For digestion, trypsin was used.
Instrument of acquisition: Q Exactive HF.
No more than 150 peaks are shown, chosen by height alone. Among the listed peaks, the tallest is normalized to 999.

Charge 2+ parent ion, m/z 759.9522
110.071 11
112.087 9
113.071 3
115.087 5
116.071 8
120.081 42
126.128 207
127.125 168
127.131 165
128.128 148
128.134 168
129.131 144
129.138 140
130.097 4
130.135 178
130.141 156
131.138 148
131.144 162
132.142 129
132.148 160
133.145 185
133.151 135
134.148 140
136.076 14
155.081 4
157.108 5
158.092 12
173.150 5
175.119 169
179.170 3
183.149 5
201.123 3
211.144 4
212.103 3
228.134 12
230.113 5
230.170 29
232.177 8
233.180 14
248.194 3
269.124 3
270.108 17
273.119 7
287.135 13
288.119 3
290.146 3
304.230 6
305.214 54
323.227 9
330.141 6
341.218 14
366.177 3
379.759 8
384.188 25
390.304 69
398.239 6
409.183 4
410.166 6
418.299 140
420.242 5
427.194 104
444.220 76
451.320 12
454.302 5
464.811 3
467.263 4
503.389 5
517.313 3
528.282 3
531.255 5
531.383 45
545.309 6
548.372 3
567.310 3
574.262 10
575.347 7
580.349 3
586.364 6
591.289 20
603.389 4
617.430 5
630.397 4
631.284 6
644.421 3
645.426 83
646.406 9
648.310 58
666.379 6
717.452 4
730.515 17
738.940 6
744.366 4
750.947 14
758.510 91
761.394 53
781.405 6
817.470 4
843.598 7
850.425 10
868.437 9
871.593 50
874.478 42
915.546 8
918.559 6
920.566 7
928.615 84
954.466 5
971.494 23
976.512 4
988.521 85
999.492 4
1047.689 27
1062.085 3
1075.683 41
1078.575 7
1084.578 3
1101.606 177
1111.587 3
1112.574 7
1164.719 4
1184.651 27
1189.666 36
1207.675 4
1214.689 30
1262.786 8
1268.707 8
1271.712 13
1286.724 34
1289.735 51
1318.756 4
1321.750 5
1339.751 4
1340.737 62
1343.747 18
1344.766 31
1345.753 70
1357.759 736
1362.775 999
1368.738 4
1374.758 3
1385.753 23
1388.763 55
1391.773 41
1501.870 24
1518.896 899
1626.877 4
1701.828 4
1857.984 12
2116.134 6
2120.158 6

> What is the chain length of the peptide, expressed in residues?
Length: 11 residues.

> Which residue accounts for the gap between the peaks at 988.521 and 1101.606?
Subtraction gives 113.085, which matches the residue mass of leucine or isoleucine (L/I) (113.084).

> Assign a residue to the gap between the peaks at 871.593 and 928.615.
The residue matching the gap of 57.022 is glycine (G), residue mass 57.021.

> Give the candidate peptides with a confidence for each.
1. [TMTpro]-IINLLGFPGDR | 0.99

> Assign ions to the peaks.
mz,ion
1518.896,prec
126.128,tag reporter
133.145,tag reporter
130.135,tag reporter
1101.606,y10
175.119,y1
127.125,tag reporter
128.134,tag reporter
127.131,tag reporter
131.144,tag reporter
132.148,tag reporter
130.141,tag reporter
131.138,tag reporter
128.128,tag reporter
129.131,tag reporter
129.138,tag reporter
134.148,tag reporter
418.299,b1
133.151,tag reporter
132.142,tag reporter
427.194,y4-NH3
988.521,y9
928.615,b6
645.426,b3
444.220,y4
390.304,a1
648.310,y6
305.214,whole tag
871.593,b5
531.383,b2
120.081,imm(F)
874.478,y8
1075.683,b7
1047.689,a7
971.494,y9-NH3
591.289,y5
270.108,int. PGD
750.947,prec-H2O^2
341.218,int. INL
158.092,y1-NH3
574.262,y5-NH3
112.087,imm(R-NH3)
843.598,a5
273.119,y2-NH3
631.284,y6-NH3
330.141,y3-NH3
398.239,int. NLLG
617.430,a3
503.389,a2
454.302,int. INLL
157.108,y1-H2O
744.366,y7-NH3
1084.578,y10-NH3
290.146,y2

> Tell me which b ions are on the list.
b1, b2, b3, b5, b6 and b7.

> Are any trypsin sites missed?
No site was missed.

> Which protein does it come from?
Tetratricopeptide repeat protein 39C (Ttc39c, Q0VGK2), residues 179 to 189.

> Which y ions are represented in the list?
y1, y2, y4, y5, y6, y8, y9 and y10.